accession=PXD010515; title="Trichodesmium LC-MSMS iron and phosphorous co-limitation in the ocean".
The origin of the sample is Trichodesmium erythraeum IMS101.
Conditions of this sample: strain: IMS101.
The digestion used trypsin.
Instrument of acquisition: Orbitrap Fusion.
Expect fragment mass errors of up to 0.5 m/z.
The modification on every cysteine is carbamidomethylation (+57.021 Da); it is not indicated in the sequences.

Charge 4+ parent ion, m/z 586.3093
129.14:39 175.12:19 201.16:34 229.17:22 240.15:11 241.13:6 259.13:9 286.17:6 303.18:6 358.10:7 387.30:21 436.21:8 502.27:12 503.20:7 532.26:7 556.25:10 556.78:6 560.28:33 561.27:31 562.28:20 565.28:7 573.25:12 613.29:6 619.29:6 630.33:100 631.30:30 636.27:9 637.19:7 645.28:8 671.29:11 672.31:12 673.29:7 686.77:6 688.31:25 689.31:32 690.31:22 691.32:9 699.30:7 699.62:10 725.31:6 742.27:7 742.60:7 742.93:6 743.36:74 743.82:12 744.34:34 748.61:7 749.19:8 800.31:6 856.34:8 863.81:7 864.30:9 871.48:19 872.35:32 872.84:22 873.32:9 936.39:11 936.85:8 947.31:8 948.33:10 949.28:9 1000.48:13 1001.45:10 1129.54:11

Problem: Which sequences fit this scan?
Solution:
1) VEELKGSLNNEEEKIGADIVR [99%]

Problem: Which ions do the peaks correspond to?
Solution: y1 at 175.12; a2 at 201.16; b2 at 229.17; b3 at 358.10; y3 at 387.30; y8++ at 436.21; y4 at 502.27; y5-NH3 or y10-H2O++ at 556.25; y10++ at 565.28; y5 at 573.25; y6-NH3 at 613.29; y6 at 630.33; y6 M+1 at 631.30; b12++ at 672.31; y12++ at 686.77; y7 or b7 at 743.36; y13++ at 743.82; y20+++ at 748.61; b8 at 856.34; y8 at 871.48; y16++ at 872.35; y17++ at 936.39; y9 at 1000.48; y9 M+1 at 1001.45; y10 at 1129.54

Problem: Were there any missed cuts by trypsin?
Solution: Missed cleavages: 2; C-terminal to K5 and K14.

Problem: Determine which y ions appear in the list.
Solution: y1, y3, y4, y5, y6, y8, y9, y10, y12, y13, y16, y17 and y20.